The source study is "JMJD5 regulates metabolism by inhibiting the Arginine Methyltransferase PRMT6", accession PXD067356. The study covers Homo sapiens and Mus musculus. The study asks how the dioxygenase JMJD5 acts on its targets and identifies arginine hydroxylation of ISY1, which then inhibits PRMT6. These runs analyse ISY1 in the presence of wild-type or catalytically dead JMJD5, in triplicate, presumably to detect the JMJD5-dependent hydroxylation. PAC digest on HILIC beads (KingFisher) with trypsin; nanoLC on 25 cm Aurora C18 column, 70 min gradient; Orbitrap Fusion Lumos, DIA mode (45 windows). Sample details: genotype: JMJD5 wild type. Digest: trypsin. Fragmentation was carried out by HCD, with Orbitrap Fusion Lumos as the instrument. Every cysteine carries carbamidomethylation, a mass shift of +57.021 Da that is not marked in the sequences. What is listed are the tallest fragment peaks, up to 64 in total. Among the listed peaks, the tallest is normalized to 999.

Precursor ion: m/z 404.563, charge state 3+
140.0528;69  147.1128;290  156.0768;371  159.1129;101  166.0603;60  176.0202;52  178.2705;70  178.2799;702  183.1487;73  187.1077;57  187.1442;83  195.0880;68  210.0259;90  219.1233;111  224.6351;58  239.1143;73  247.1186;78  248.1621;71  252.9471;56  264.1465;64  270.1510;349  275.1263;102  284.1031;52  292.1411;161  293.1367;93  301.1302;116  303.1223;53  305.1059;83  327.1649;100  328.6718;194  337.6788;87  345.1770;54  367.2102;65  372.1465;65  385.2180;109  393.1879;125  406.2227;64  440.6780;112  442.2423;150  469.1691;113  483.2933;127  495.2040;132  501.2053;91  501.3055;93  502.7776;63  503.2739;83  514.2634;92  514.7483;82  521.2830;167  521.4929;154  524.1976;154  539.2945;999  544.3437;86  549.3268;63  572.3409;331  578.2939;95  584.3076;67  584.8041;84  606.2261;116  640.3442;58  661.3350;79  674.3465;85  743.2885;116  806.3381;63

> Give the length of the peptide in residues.
12 residues.

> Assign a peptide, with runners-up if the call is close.
KVSVSATPGHTK (almost certain)

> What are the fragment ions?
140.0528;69 [unassigned]  147.1128;290 [y_1]  156.0768;371 [unassigned]  159.1129;101 [unassigned]  166.0603;60 [unassigned]  176.0202;52 [unassigned]  178.2705;70 [unassigned]  178.2799;702 [unassigned]  183.1487;73 [unassigned]  187.1077;57 [unassigned]  187.1442;83 [unassigned]  195.0880;68 [unassigned]  210.0259;90 [unassigned]  219.1233;111 [unassigned]  224.6351;58 [unassigned]  239.1143;73 [unassigned]  247.1186;78 [unassigned]  248.1621;71 [y_2]  252.9471;56 [unassigned]  264.1465;64 [unassigned]  270.1510;349 [y_5^2]  275.1263;102 [unassigned]  284.1031;52 [unassigned]  292.1411;161 [PGH internal]  293.1367;93 [unassigned]  301.1302;116 [unassigned]  303.1223;53 [unassigned]  305.1059;83 [unassigned]  327.1649;100 [ATPG internal]  328.6718;194 [unassigned]  337.6788;87 [unassigned]  345.1770;54 [SVSA internal]  367.2102;65 [y_3-H2O]  372.1465;65 [unassigned]  385.2180;109 [y_3]  393.1879;125 [TPGH internal]  406.2227;64 [unassigned]  440.6780;112 [unassigned]  442.2423;150 [y_4]  469.1691;113 [unassigned]  483.2933;127 [b_5-H2O]  495.2040;132 [unassigned]  501.2053;91 [unassigned]  501.3055;93 [b_5]  502.7776;63 [unassigned]  503.2739;83 [unassigned]  514.2634;92 [unassigned]  514.7483;82 [unassigned]  521.2830;167 [y_5-H2O]  521.4929;154 [unassigned]  524.1976;154 [unassigned]  539.2945;999 [y_5]  544.3437;86 [a_6]  549.3268;63 [unassigned]  572.3409;331 [b_6]  578.2939;95 [unassigned]  584.3076;67 [unassigned]  584.8041;84 [unassigned]  606.2261;116 [unassigned]  640.3442;58 [y_6]  661.3350;79 [unassigned]  674.3465;85 [unassigned]  743.2885;116 [unassigned]  806.3381;63 [unassigned]